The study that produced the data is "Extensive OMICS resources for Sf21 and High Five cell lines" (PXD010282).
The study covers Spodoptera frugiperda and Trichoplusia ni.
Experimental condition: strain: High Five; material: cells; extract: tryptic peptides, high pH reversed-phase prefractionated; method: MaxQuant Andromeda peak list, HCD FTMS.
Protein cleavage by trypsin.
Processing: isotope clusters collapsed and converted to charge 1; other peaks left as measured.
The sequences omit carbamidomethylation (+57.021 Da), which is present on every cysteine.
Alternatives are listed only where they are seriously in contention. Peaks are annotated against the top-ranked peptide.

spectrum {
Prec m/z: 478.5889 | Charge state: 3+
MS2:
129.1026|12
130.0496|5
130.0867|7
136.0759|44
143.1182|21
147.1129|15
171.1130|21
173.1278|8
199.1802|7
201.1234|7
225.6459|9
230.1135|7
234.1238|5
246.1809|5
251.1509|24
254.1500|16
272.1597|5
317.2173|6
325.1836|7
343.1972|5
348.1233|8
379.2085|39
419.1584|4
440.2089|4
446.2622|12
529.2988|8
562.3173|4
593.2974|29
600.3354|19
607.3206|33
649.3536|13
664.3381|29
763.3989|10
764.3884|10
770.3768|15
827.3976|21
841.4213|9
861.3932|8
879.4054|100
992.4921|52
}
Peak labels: 147.1129 (y1), 562.3173 (y5), 649.3536 (y6), 325.1836 (y6++), 764.3884 (y7), 879.4054 (y8), 440.2089 (y8++), 992.4921 (y9), 171.1130 (b2), 129.1026 (y1-H2O), 130.0867 (y1-NH3), 861.3932 (y8-H2O), 143.1182 (a2), 230.1135 (AAS internal), 254.1500 (ASL-H2O internal), 272.1597 (ASL internal), 343.1972 (AASL internal)
Call: VAASLIN[Deamidated]DSSEAKK
Probability: 0.99
Molecular formula: C60H104N16O24 | Monoisotopic mass: 1432.7409 Da | Backbone bonds with an ion: 7 of 13 | Neutral mass: 1432.745 Da